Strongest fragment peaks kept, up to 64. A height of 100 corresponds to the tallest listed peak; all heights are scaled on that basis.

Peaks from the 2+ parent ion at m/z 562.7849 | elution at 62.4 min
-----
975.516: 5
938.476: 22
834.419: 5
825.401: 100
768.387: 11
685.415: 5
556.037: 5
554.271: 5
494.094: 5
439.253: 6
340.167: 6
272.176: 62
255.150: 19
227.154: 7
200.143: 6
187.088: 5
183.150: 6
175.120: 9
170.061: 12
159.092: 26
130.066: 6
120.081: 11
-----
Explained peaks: 175.120: y1 +R | 768.387: y7 | 825.401: y8 +G | 938.476: y9 +I | 272.176: a2 | 554.271: prec-NH3(2+) | 120.081: Imm-F | 159.092: Imm-W
Ranking:
#1 WIGGFGGFQR [0.90]
Theoretical neutral mass: 1123.5563 Da
Backbone bonds with an ion: 4 of 9
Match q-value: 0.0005
Organism: Aspergillus oryzae
Stretches of unproven order: G4-Q9

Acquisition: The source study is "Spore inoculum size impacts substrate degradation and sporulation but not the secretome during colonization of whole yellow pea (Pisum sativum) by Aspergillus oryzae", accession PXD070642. Organisms in this study: Lathyrus oleraceus and Aspergillus oryzae RIB40. The study asks how spore inoculum size affects solid-state fermentation of whole yellow pea by Aspergillus oryzae, grown for 7 days. Aqueous extracts of colonized peas from different inoculum sizes were compared by secretome proteomics, alongside enzyme assays, colonization, biomass loss and sporulation. The sample: material: aqueous extract of colonized pea; time: 7 days; medium: whole yellow pea (solid-state fermentation). Proteins were proteolysed with trypsin. The data come from Orbitrap Exploris 480.